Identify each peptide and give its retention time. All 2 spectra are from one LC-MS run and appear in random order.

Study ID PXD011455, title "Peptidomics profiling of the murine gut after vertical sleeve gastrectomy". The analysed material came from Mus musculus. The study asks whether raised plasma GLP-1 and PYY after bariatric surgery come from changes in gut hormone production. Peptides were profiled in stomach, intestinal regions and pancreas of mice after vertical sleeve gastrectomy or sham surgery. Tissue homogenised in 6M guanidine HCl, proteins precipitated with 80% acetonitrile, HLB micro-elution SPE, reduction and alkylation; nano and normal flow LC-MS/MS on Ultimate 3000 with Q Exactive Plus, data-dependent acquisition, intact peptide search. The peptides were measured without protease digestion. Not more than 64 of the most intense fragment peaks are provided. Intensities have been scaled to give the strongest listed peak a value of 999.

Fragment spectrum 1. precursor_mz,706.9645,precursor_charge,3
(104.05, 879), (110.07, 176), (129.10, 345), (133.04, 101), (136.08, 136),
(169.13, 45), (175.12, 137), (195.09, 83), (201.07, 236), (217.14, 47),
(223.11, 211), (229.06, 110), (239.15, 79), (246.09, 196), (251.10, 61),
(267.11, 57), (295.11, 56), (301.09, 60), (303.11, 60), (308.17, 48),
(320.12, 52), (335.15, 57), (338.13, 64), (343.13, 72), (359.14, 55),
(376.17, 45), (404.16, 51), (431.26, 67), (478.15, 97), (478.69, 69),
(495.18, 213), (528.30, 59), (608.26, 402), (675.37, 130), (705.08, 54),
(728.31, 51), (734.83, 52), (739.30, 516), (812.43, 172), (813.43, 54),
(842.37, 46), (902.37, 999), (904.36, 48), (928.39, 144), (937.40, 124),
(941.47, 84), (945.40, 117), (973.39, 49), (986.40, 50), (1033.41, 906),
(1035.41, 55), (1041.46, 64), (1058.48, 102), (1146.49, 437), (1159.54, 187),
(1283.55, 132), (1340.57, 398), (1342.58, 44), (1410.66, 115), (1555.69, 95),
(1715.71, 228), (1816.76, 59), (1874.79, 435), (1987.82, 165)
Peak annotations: y1 +R (175.12), y2 +C(+57.02) (335.15), y3 +C(+57.02) (495.18), y4 +L (608.26), y5 +M (739.30), y6 +Y (902.37), y7 +M (1033.41), y8 +L (1146.49), y9 +H (1283.55), y10 +G (1340.57), y11(2+) +K (734.83), y12 +S (1555.69), y13 +C(+57.02) (1715.71), y14 +T (1816.76), y15(2+) +G (937.40), y16 +N (1987.82), b2 +MN (246.09), b3 +G (303.11), b4 +T (404.16), b9 (973.39), y3-NH3 (478.15), y15-H2O(2+) (928.39), b2-NH3 (229.06), b9-NH3(2+) (478.69), a4 (376.17), a9 (945.40), int(GH) (195.09), int(MY-CO) (267.11), int(MY) (295.11), int(GHL) (308.17), Imm-M (104.05), Imm-H (110.07), Imm-C(cam) (133.04), Imm-Y (136.08)
First choice: MNGTC(+57.02)SKGHLMYMLC(+57.02)C(+57.02)R
Conf.: 99%
Retention time: 5.6 min

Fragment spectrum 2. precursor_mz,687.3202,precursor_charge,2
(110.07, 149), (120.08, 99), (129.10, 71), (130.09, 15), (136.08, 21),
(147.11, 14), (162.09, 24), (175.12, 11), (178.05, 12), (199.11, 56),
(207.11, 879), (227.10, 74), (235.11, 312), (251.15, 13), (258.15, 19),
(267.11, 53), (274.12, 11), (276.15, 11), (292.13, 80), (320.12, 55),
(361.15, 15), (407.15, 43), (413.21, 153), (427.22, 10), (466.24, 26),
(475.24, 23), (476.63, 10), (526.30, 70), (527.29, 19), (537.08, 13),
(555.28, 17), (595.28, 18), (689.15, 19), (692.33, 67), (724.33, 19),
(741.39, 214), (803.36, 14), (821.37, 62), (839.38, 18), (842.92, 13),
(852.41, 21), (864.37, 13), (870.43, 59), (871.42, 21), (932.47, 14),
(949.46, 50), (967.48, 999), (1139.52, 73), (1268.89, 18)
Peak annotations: y1 +K (147.11), y2 +E (276.15), y3 +H (413.21), y4 +L (526.30), y7 +GSA (741.39), y8 +E (870.43), y9 +P (967.48), y11 +GD (1139.52), b2 +SF (235.11), b3 +G (292.13), b4 +D (407.15), y1-H2O (129.10), y1-NH3 (130.09), y2-H2O (258.15), y8-H2O (852.41), y9-H2O(2+) (475.24), b3-H2O (274.12), a2 (207.11), int(PE-CO) (199.11), int(PE) (227.10), int(LH) (251.15), int(HE) (267.11), int(FGD) (320.12), Imm-H (110.07), Imm-F (120.08)
First choice: SFGDPEGSALHEK
Conf.: 99%
Retention time: 3.1 min